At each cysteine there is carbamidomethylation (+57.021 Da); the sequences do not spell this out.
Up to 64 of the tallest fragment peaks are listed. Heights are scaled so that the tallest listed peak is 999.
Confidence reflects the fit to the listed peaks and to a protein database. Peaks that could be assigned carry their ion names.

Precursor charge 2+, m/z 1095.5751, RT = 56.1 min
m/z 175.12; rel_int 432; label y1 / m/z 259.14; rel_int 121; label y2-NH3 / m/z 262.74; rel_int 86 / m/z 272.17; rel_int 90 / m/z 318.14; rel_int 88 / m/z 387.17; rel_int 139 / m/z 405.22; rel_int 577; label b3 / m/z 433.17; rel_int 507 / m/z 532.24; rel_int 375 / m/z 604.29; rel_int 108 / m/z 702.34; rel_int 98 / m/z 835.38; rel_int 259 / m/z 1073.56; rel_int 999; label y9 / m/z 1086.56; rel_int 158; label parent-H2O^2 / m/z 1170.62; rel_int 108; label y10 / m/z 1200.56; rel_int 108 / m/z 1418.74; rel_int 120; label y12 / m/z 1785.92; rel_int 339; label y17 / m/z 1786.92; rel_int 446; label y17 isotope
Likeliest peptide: TFRPGGGVTFPVSLSYTFTR - 0.90
Formula: C102H152N26O28
Calculated mass: 2189.1269 Da
Precursor mass error: +4.0 ppm
Matched intensity: 64%
Bonds covered: 5 of 19
Protein: TonB dependent receptor (MXAN_5023, Q1D2E5)
Position in protein: 657-676
Neutral mass: 2189.136 Da
Residues whose order the peaks leave open: T1-R3, P4-V8, T9-F10, V12-T19

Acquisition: Origin (species): Myxococcus xanthus DK 1622. Sample details: strain: DK1622 derivative. Peptides were generated by digestion with trypsin. Instrument = Q Exactive.